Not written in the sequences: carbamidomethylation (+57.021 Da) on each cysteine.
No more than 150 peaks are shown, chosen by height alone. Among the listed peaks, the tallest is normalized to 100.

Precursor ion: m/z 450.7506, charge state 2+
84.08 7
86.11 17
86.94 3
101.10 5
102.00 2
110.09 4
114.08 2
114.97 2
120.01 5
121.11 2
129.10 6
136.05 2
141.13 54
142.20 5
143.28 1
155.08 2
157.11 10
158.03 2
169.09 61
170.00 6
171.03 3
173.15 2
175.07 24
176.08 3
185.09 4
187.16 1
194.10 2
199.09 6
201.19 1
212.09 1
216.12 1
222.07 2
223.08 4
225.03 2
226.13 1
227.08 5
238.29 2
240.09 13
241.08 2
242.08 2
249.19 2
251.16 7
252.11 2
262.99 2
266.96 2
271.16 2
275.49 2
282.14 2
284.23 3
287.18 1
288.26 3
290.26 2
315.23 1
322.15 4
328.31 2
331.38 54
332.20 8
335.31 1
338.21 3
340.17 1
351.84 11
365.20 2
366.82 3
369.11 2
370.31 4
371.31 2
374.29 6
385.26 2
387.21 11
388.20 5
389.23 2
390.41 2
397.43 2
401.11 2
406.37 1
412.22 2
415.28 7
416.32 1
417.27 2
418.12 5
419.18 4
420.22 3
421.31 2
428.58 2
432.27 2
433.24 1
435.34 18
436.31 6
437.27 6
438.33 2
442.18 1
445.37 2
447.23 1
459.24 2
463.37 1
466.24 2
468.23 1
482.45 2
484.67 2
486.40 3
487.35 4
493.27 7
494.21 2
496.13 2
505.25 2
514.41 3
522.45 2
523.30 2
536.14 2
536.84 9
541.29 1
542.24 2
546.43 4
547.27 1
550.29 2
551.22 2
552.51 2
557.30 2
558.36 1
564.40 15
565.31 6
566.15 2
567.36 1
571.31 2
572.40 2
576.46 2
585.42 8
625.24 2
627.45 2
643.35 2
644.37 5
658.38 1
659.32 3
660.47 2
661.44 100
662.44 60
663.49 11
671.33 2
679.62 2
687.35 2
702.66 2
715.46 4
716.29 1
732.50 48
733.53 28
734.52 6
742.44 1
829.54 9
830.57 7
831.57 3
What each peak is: 661.44 -> y5, 169.09 -> b2, 141.13 -> a2, 331.38 -> y5(2+), 732.50 -> y6, 733.53 -> y6+i, 175.07 -> y1, 435.34 -> y3, 86.11 -> Imm-L/I, 564.40 -> y4, 240.09 -> b3, 157.11 -> y1-H2O, 829.54 -> y7, 436.31 -> y3+i, 565.31 -> y4+i, 644.37 -> y5-NH3, 715.46 -> y6-NH3, 546.43 -> y4-H2O, 288.26 -> y2, 547.27 -> y4-H2O+i, 716.29 -> y6-NH3+i
Ranked matches:
1. APAPEFLR (prob. 0.99)
Mods: none
Calculated mass: 899.4865 Da
Mass error: +0.2 ppm
Intensity explained: 53%
Cleavages seen: 7 of 7
Organism: Toxoplasma gondii

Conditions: Sample from Toxoplasma gondii. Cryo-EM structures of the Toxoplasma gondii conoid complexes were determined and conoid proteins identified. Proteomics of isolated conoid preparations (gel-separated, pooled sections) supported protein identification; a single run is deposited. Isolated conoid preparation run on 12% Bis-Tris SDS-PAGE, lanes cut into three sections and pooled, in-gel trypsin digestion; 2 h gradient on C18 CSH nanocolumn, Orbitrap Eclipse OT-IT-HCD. Proteolysis was carried out with trypsin. Acquisition instrument: Orbitrap Eclipse. Expect fragment mass errors of up to 0.5 m/z.